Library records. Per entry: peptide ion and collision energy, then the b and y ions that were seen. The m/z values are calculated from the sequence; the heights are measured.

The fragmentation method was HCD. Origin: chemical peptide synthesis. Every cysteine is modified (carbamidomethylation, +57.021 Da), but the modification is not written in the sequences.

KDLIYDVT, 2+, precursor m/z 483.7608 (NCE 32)
	120.066; 100 y1
	219.134; 13 y2
	244.129; 23 b2
	357.213; 18 b3
	470.297; 36 b4
	633.361; 17 b5
	748.388; 99 b6
	847.456; 15 b7

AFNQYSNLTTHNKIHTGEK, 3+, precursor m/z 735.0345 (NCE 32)
	147.113; 21 y1
	219.113; 56 b2
	333.177; 24 y3
	434.225; 53 y4
	461.214; 15 b4
	532.286; 9 y9(2+)
	571.283; 59 y5
	633.333; 29 y11(2+)
	684.367; 21 y6
	689.875; 12 y12(2+)
	746.897; 18 y13(2+)
	790.413; 97 y14(2+)
	812.462; 24 y7
	871.945; 100 y15(2+)
	926.505; 35 y8
	935.974; 12 y16(2+)
	992.995; 50 y17(2+)
	1063.564; 24 y9
	1164.612; 15 y10
	1265.660; 26 y11
	1579.819; 9 y14

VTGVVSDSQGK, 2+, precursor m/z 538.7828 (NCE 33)
	147.113; 2 y1
	201.123; 54 b2
	204.134; 9 y2
	258.145; 37 b3
	332.193; 7 y3
	357.213; 25 b4
	360.680; 4 y7(2+)
	419.225; 25 y4
	456.282; 2 b5
	489.249; 3 y10(2+)
	534.252; 14 y5
	621.284; 72 y6
	720.352; 100 y7
	819.421; 10 y8
	876.442; 82 y9
	977.490; 21 y10